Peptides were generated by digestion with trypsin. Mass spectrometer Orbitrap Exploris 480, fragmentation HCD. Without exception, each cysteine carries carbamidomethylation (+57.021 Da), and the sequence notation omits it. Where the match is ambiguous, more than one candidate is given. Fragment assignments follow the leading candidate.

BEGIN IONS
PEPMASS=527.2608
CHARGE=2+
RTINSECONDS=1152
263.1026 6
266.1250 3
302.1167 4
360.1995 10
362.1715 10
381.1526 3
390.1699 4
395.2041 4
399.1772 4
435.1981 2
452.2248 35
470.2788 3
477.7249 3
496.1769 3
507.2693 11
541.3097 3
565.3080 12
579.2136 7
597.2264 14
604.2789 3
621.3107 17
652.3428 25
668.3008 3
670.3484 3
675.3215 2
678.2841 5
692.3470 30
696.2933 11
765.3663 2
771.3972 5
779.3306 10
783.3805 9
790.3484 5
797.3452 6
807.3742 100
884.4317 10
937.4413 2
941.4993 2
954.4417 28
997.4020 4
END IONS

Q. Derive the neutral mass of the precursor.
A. The expression (m/z − 1.00728) × 2 evaluates to 1052.507 Da.

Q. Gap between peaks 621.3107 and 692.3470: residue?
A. The distance between the peaks is 71.0363, which fits the residue mass of alanine (A), 71.0371.

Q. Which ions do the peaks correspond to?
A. y3 360.1995, y4 507.2693, y5 621.3107, y6 692.3470, y7 807.3742, y8 954.4417, y8++ 477.7249, b3 362.1715, y5-NH3 604.2789, y6-NH3 675.3215, y7-NH3 790.3484, int FD 263.1026

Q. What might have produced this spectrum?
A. VFDANFGQR
Match probability: 99%
Further peaks fit a co-eluting peptide: LGLTEAPTPR/2 at m/z 527.80, with y5 541.3097, y6 670.3484, y7 771.3972, y9 941.4993